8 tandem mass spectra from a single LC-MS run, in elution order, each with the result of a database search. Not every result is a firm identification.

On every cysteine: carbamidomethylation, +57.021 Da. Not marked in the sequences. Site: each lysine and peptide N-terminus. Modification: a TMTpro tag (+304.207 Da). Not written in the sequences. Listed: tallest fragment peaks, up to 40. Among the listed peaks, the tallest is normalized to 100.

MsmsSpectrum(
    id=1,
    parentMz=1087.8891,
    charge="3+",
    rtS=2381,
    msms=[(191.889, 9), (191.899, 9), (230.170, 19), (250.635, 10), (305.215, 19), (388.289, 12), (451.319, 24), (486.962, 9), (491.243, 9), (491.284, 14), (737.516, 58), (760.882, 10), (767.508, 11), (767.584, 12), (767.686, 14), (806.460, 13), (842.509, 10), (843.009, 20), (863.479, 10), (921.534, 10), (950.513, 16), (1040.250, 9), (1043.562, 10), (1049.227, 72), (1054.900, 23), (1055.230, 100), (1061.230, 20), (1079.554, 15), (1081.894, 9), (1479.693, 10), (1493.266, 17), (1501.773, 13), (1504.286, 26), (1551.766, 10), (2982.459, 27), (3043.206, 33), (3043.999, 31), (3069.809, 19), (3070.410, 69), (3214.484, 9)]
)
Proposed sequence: KPESSKDSS[+79.9663]EDESGPEEK
Reliability: uncertain, 50%
Next best: KPESSKDS[+79.9663]SEDESGPEEK, uncertain, 40%
The site of the modification is ambiguous.
Peak labels (top candidate): [(451.319, "y1"), (806.460, "y4"), (863.479, "y5"), (950.513, "y6"), (1079.554, "y7"), (737.516, "b1"), (843.009, "b7^2+"), (1055.230, "parent-H3PO4^3+"), (1081.894, "parent-H2O^3+"), (305.215, "whole tag")]

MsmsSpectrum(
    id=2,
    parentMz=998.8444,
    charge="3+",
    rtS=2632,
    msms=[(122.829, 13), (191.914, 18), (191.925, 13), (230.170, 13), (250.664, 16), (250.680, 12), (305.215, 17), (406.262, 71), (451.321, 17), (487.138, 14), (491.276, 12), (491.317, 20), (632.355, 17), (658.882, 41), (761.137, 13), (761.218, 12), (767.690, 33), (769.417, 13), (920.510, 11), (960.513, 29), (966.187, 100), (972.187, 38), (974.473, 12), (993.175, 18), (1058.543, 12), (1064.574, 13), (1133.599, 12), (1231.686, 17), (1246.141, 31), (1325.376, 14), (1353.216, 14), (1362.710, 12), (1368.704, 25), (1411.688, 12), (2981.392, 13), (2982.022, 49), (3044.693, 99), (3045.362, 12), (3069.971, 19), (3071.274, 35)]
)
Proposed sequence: TPEHTSTPELNS[+79.9663]PQRENLQK
Reliability: probable, 85%
Calculated mass: 2993.5105 Da; Error: +0.3 ppm; Bonds covered: 6 of 19; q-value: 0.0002
Peak labels: [(451.321, "y1"), (658.882, "y8^2+"), (406.262, "b1"), (632.355, "b3"), (769.417, "b4"), (1058.543, "b7"), (1064.574, "y16-H3PO4^2+"), (1246.141, "y19-H3PO4^2+"), (966.187, "parent-H3PO4^3+"), (993.175, "parent-NH3^3+"), (305.215, "whole tag")]

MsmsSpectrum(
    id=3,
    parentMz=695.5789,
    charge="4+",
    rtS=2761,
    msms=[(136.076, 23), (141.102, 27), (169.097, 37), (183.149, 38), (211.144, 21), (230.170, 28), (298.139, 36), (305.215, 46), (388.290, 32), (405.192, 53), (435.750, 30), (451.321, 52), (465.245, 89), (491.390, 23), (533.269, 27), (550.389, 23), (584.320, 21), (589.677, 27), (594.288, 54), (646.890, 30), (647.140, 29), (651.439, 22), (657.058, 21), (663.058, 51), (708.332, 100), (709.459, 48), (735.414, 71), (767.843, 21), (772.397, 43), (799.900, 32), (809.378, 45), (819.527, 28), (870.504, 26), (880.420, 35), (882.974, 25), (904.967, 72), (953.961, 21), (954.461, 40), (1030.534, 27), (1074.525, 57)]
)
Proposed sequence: CENTPLIGRES[+79.9663]PPPSYTSSM[+15.9949]R
Reliability: favoured, 65%
Next best: CENTPLIGRESPPPSY[+79.9663]TSSM[+15.9949]R, outside chance, 5%; CENTPLIGRESPPPSYTS[+79.9663]SM[+15.9949]R, outside chance, 5%; CENTPLIGRESPPPSYTSS[+79.9663]M[+15.9949]R, outside chance, 5%
The site of the modification is ambiguous.
Peak labels (top candidate): [(465.245, "b1"), (594.288, "b2"), (708.332, "b3"), (809.378, "b4"), (533.269, "y5-CH4SO"), (880.420, "y8-CH4SO"), (1074.525, "y10-CH4SO"), (772.397, "b11-H3PO4^2+"), (136.076, "imm(Y)"), (305.215, "whole tag")]

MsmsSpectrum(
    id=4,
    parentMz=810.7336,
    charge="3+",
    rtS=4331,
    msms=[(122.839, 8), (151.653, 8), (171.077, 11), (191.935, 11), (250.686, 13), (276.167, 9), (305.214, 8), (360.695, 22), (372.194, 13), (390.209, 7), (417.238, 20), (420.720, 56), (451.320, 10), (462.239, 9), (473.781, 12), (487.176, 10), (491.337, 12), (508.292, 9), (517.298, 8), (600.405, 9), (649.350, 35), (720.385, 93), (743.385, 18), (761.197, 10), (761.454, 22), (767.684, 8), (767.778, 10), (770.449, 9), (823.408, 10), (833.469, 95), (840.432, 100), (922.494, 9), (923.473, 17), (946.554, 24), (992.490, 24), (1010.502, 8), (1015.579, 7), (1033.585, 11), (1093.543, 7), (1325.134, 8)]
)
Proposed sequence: AGTDALLSTSTST[+79.9663]PPQQNTR
Reliability: probable, 95%
Calculated mass: 2429.1760 Da; Error: +1.2 ppm; Bonds covered: 9 of 19
Peak labels: [(276.167, "y2"), (390.209, "y3"), (743.385, "y6"), (372.194, "y6^2+"), (840.432, "y7"), (420.720, "y7^2+"), (649.350, "b4"), (720.385, "b5"), (833.469, "b6"), (946.554, "b7"), (1033.585, "b8"), (823.408, "y7-NH3"), (923.473, "y8-H3PO4"), (462.239, "y8-H3PO4^2+"), (1010.502, "y9-H3PO4"), (1015.579, "b8-H2O"), (305.214, "whole tag")]

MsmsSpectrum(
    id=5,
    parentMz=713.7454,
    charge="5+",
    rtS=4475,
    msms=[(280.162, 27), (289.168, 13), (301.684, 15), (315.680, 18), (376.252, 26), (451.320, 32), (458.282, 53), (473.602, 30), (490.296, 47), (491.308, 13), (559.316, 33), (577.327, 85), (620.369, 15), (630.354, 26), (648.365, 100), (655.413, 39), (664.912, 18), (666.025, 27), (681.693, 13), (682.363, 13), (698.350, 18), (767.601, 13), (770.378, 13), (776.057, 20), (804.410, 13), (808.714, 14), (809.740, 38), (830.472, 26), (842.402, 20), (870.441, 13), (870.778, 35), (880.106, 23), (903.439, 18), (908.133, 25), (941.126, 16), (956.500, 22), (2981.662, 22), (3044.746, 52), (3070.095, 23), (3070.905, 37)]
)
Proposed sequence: ANSALS[+79.9663]LTDTDHERKS[+79.9663]DGENGFK
Reliability: uncertain, 40%
Next best: ANSALS[+79.9663]LT[+79.9663]DTDHERKSDGENGFK, outside chance, 20%; ANSALS[+79.9663]LTDT[+79.9663]DHERKSDGENGFK, outside chance, 20%
The site of the modification is ambiguous.
Peak labels (top candidate): [(451.320, "y1"), (655.413, "y3"), (376.252, "b1"), (490.296, "b2"), (577.327, "b3"), (648.365, "b4"), (559.316, "b3-H2O"), (630.354, "b4-H2O"), (830.472, "b6-H3PO4"), (620.369, "a4")]

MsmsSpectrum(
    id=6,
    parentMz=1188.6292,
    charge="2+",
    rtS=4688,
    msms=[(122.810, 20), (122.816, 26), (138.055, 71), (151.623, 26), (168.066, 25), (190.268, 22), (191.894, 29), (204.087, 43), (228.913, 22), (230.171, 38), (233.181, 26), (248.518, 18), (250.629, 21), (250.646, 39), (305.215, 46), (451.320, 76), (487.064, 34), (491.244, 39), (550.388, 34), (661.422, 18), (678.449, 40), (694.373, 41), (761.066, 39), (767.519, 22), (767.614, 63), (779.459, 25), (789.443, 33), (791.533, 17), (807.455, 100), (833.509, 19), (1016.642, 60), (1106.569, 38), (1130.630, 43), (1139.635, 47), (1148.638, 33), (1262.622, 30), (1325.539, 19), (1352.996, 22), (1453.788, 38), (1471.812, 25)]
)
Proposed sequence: SSQSLPSDSS[+79.9663]PQLQVK
Reliability: favoured, 80%
Next best: SSQSLPSDS[+79.9663]SPQLQVK, outside chance, 20%
The site of the modification is ambiguous.
Peak labels (top candidate): [(451.320, "y1"), (550.388, "y2"), (678.449, "y3"), (791.533, "y4"), (1016.642, "y6"), (694.373, "b4"), (807.455, "b5"), (1106.569, "b8"), (661.422, "y3-NH3"), (1471.812, "y11-H3PO4"), (789.443, "b5-H2O"), (1262.622, "b10-H3PO4"), (779.459, "a5"), (1139.635, "parent-H3PO4^2+"), (305.215, "whole tag")]

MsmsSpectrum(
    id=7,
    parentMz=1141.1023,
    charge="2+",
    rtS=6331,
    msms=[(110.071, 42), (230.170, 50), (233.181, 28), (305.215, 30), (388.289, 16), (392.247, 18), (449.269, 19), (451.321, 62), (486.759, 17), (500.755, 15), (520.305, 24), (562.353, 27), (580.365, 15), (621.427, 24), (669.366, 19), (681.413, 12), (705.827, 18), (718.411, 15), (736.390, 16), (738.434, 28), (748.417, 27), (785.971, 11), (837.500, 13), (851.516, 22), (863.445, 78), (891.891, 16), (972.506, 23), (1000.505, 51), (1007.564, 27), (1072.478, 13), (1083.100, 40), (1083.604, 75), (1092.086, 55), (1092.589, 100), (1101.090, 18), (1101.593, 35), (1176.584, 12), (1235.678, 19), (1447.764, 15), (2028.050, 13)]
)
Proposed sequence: GSIS[+79.9663]SGESIEVLGTEK
Reliability: uncertain, 40%
Next best: GSISS[+79.9663]GESIEVLGTEK, uncertain, 40%; GSISSGES[+79.9663]IEVLGTEK, outside chance, 15%
The site of the modification is ambiguous.
Peak labels (top candidate): [(451.321, "y1"), (580.365, "y2"), (681.413, "y3"), (738.434, "y4"), (851.516, "y5"), (449.269, "b2"), (562.353, "b3"), (718.411, "b5-H3PO4"), (305.215, "whole tag")]

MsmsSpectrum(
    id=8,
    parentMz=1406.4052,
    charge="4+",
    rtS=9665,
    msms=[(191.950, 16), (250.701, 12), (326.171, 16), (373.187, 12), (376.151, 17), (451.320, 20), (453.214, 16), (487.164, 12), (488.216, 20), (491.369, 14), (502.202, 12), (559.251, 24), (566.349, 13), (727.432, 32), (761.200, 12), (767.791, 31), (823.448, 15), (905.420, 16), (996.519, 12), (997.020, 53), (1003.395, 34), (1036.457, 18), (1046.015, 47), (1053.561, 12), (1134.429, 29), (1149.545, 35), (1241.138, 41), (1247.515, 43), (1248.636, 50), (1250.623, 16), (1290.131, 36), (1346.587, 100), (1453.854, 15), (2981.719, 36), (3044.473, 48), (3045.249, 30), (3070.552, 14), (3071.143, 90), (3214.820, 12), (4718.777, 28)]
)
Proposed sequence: S[+79.9663]ESGEEMLVPFQDAPVEVEENTELPDYLPEDES[+79.9663]PTKEQDK
Reliability: uncertain, 50%
Next best: SES[+79.9663]GEEMLVPFQDAPVEVEENTELPDYLPEDES[+79.9663]PTKEQDK, uncertain, 40%
The site of the modification is ambiguous.
Peak labels (top candidate): [(451.320, "y1"), (566.349, "y2"), (823.448, "y4"), (1453.854, "y7"), (727.432, "y7^2+"), (1046.015, "y12^2+"), (1290.131, "y16^2+"), (1003.395, "b6"), (1134.429, "b7"), (1247.515, "b8"), (1346.587, "b9"), (997.020, "y12-H3PO4^2+"), (1053.561, "y13-H3PO4^2+"), (1241.138, "y16-H3PO4^2+"), (905.420, "b6-H3PO4"), (1036.457, "b7-H3PO4"), (1149.545, "b8-H3PO4"), (326.171, "PVE internal"), (373.187, "PFQ internal"), (376.151, "PDY internal"), (488.216, "PFQD internal"), (559.251, "PFQDA internal")]

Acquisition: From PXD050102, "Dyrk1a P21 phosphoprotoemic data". The sample was prepared from Mus musculus. The digesting enzyme was trypsin. The fragmentation method was HCD, and the measurements were made on Orbitrap Fusion.